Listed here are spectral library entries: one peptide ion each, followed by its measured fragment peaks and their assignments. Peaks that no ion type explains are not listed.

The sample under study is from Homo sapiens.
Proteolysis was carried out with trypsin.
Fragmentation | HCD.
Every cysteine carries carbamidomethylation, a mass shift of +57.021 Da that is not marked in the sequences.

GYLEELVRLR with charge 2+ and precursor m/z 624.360
112.087 95 imm R-NH3
136.076 504 imm Y
175.120 967 y(1)
193.098 999 a(2)
215.139 123 LE-CO internal
221.093 769 b(2)
243.134 333 LE internal
288.204 197 y(2)
328.733 361 y(5)^2
334.177 309 b(3)
372.178 201 LEE internal
393.255 675 y(6)^2
427.280 305 y(3)-NH3
444.306 125 y(3)
457.775 188 y(7)^2
463.220 121 b(4)
514.319 507 y(8)^2
526.349 378 y(4)-NH3
543.372 166 y(4)
592.262 143 b(5)
615.357 316 prec-H2O^2
639.433 438 y(5)-NH3
656.459 201 y(5)
768.477 708 y(6)-NH3
785.498 214 y(6)
897.520 949 y(7)-NH3
914.545 302 y(7)
960.517 425 b(8)
1010.606 474 y(8)-NH3
1027.626 137 y(8)
1045.602 216 a(9)
1073.601 344 b(9)
Est. probability: 0.99

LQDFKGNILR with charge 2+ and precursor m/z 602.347
120.081 47 imm F
175.119 264 y(1)
214.155 35 a(2)
216.098 25 QD-CO internal
225.123 173 b(2)-NH3
242.150 297 b(2)
244.092 201 QD internal
271.177 47 y(2)-NH3
276.171 51 FK internal
285.156 30 GNI internal
288.204 50 y(2)
340.149 49 b(3)-NH3
350.726 35 y(6)^2
357.177 269 b(3)
424.260 144 y(7)^2
481.774 197 y(8)^2
515.331 37 y(4)
536.797 159 y(9)-H2O^2
537.295 259 y(9)-NH3^2
545.805 207 y(9)^2
572.353 669 y(5)
593.832 31 prec-NH3^2
700.448 465 y(6)
847.516 429 y(7)
945.524 102 y(8)-NH3
962.543 999 y(8)
Est. probability: 0.99

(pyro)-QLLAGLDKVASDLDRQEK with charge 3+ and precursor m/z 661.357
129.102 999 y(1)-H2O
130.086 232 y(1)-NH3
143.118 573 GL-CO internal
147.113 219 y(1)
157.133 71 LA-CO internal
171.113 546 GL internal
185.128 177 LA internal
197.128 352 a(2)
242.150 574 LAG internal
244.129 328 DK internal
280.661 64 y(4)^2
310.212 198 a(3)
338.208 600 b(3)
357.176 158 AGLD internal
394.715 189 y(6)^2
409.241 215 b(4)
438.270 59 a(5)
466.266 156 b(5)
495.741 58 y(8)^2
531.264 132 y(9)^2
543.291 51 y(4)-NH3
560.313 227 y(4)
580.798 115 y(10)^2
644.846 214 y(11)^2
675.337 149 y(5)
702.360 258 y(12)^2
787.411 341 y(14)^2
788.420 447 y(6)
822.926 369 y(15)^2
990.483 356 y(8)
1043.498 61 y(9)-H2O
1044.505 68 y(9)-H2O isotope
1061.521 729 y(9)
1079.607 101 b(11)
1160.587 358 y(10)
Est. probability: 0.99

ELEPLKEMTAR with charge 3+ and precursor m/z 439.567
102.055 679 a(1)
104.053 75 imm M
158.093 67 y(1)-NH3
175.119 257 y(1)
183.149 665 PL-CO internal
199.108 36 EP-CO internal
209.092 93 EP-H2O internal
211.144 224 PL internal
215.139 522 a(2)
225.123 278 b(2)-H2O
227.103 64 EP internal
229.130 37 y(2)-NH3
242.186 138 LK internal
243.134 116 b(2)
246.156 175 y(2)
315.845 245 y(8)^3
330.177 36 y(3)-NH3
339.239 114 PLK internal
347.204 472 y(3)
354.166 61 b(3)-H2O
359.190 37 y(6)-H2O^2
359.681 132 y(6)-NH3^2
368.195 360 y(6)^2
415.731 37 y(7)-H2O^2
424.737 239 y(7)^2
451.218 54 b(4)-H2O
464.256 69 y(8)-H2O^2
468.281 96 EPLK internal
473.263 862 y(8)^2
478.245 556 y(4)
528.779 594 y(9)-H2O^2
589.277 110 y(5)-H2O
607.287 999 y(5)
718.360 33 y(6)-NH3
735.382 868 y(6)
821.440 90 b(7)-H2O
848.466 316 y(7)
945.521 49 y(8)
Est. probability: 0.99